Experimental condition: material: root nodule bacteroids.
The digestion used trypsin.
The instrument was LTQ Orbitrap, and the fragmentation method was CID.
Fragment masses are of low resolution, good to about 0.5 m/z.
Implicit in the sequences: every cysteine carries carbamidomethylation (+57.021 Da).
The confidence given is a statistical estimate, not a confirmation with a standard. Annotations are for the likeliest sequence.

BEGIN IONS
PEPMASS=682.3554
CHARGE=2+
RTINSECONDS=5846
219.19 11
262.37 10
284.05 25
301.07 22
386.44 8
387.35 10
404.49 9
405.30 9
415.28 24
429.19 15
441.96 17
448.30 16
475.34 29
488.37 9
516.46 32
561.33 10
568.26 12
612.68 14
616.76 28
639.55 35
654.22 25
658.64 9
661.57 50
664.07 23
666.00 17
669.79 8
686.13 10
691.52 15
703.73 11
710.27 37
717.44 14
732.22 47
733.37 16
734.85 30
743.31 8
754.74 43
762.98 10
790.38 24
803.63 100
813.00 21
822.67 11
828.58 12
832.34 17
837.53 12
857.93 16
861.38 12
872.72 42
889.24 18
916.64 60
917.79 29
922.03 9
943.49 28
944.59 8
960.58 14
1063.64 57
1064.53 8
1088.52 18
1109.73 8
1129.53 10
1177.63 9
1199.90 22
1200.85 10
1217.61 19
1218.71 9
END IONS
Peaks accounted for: {"b2-17": 284.05, "b2": 301.07, "y3-17": 387.35, "y3": 404.49, "b3": 448.30, "y4": 475.34, "b4": 561.33, "y5": 661.57, "y6": 732.22, "y6+i": 733.37, "y7": 803.63, "y8": 916.64, "y8+i": 917.79, "b8-17": 943.49, "b8-17+i": 944.59, "b8": 960.58, "y9": 1063.64, "y9+i": 1064.53, "b9-17": 1129.53, "y10": 1177.63, "b10": 1217.61, "b10+i": 1218.71}
Candidate peptides:
1) WNFLAAWAWAK	very high, 99%
Calculated monoisotopic mass: 1362.6873 Da; Share of listed intensity explained: 44%; Backbone bonds with an ion: 9 of 10; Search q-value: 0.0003; Residues the ladder does not order: W9-A10